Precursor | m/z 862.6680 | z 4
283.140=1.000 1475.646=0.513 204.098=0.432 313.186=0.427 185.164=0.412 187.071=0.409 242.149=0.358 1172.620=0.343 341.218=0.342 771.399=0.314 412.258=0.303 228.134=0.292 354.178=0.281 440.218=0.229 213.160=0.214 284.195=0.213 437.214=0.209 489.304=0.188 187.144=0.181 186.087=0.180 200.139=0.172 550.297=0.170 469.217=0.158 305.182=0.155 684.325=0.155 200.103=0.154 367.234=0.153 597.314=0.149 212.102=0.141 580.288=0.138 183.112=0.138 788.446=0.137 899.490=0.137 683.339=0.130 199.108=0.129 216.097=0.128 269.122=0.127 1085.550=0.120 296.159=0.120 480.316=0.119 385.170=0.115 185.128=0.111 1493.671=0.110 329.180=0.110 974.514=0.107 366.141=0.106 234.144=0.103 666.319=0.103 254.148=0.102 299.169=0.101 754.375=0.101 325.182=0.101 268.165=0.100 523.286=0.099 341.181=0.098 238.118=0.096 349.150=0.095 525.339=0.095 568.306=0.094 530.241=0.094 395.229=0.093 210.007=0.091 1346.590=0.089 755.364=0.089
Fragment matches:
234.144 → y(2)
305.182 → y(3)
329.180 → y(7)-H2O²⁺
489.304 → y(5)
530.241 → b(11)²⁺
788.446 → y(8)
899.490 → y(9)-H2O
974.514 → y(10)
1172.620 → y(12)
1475.646 → b(14)-H2O
1493.671 → b(14)
Candidate peptides: {"NNGGGHANHSLFWTILCPNGGGAPTGELADAIASK": "possible"}
Neutral mass: 3446.643 Da

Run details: The sample originates from Priestia megaterium NBRC 15308 = ATCC 14581. The sample was digested using trypsin. Analysis was carried out on Q Exactive.